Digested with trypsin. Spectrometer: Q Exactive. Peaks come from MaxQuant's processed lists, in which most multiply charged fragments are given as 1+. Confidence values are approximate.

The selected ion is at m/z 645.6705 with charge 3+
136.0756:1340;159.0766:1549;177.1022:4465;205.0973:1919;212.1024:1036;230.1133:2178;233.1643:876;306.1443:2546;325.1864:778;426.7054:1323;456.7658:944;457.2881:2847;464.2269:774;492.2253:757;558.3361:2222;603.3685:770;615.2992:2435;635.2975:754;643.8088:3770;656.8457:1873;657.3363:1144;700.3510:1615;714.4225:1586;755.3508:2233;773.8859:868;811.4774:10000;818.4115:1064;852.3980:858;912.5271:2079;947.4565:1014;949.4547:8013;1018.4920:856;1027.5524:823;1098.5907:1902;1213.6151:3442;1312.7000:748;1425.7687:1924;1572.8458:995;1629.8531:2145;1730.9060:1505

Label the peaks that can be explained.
{"457.2881": "y4", "558.3361": "y5", "714.4225": "y7", "811.4774": "y8", "912.5271": "y9", "456.7658": "y9++", "1027.5524": "y10", "1098.5907": "y11", "1213.6151": "y12", "656.8457": "y13++", "1425.7687": "y14", "1572.8458": "y15", "1629.8531": "y16", "1730.9060": "y17", "205.0973": "b2", "306.1443": "b3", "492.2253": "b5-H2O", "177.1022": "a2", "159.0766": "TG internal"}

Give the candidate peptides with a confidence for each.
1) GFTGFIVDADTPGVTPGRK	0.99